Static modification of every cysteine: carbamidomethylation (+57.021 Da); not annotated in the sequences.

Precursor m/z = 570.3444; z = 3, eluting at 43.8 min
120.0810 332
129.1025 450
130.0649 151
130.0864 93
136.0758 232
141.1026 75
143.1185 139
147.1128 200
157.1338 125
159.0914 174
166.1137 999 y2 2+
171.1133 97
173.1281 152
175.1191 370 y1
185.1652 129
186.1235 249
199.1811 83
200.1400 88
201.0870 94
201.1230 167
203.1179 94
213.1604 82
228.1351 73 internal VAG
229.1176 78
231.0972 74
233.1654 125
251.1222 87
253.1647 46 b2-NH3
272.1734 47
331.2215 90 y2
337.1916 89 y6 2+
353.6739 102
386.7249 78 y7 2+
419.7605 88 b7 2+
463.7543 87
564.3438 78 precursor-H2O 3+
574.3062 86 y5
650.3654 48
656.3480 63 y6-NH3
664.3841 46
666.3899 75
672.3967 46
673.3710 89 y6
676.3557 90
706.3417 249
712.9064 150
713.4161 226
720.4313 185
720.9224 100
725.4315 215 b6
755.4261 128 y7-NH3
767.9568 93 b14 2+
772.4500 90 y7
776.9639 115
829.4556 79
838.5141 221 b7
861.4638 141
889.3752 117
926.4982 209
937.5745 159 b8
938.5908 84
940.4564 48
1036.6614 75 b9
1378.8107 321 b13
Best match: LRELVNLVVVAGDRR [high]
Mods: none | Precursor mass error: +0.3 ppm | Neutral mass: 1708.011 Da

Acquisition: The sample was digested using trypsin. Acquisition was done on Q Exactive HF.